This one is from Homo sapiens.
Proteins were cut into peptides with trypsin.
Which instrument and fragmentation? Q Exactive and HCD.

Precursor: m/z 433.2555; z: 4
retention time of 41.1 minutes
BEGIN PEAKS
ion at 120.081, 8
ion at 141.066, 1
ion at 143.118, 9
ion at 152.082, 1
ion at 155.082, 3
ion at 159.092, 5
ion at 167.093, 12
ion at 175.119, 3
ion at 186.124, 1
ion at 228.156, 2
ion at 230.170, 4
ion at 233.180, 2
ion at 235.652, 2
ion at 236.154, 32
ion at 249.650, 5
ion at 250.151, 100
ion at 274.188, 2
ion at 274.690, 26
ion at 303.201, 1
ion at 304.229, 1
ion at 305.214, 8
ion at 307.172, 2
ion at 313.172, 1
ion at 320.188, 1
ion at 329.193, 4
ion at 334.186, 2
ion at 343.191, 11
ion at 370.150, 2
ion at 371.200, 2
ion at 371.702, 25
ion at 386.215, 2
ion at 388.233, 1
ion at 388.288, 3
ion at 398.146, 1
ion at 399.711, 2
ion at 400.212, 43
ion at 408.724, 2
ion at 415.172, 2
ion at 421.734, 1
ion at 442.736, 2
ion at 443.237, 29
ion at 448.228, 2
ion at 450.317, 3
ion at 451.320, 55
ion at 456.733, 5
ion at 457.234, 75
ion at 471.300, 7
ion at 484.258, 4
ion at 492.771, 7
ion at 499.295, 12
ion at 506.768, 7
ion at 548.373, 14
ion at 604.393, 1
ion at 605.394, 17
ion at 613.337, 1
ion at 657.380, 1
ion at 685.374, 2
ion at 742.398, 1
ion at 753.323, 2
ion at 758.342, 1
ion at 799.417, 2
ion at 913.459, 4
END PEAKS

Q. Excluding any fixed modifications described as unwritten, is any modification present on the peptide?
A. Yes, it carries a TMTpro tag on the N-terminus, carbamidomethylation on H1 and a TMTpro tag on K10.

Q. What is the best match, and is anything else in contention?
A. (tmtpro)-H(cam)WGGNVLGPK(tmtpro)
Match confidence: strong

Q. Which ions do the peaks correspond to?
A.
m/z 250.151: b1++
m/z 457.234: b5++
m/z 451.320: y1
m/z 400.212: b4++
m/z 274.690: y2++
m/z 371.702: b3++
m/z 605.394: y3
m/z 548.373: y2
m/z 499.295: b1
m/z 343.191: b2++
m/z 305.214: cleaved tag
m/z 506.768: b6++
m/z 471.300: a1
m/z 159.092: imm(W)
m/z 913.459: b5
m/z 155.082: internal GP
m/z 799.417: b4
m/z 685.374: b2
m/z 415.172: internal WGGN
m/z 448.228: b5-H2O++
m/z 334.186: b2-H2O++
m/z 303.201: y3++
m/z 742.398: b3
m/z 657.380: a2

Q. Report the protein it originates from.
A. Large ribosomal subunit protein eL8 (RPL7A, P62424), residues 236 to 245.

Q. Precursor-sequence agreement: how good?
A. The theoretical m/z is 433.2553, which gives an error of +0.5 ppm.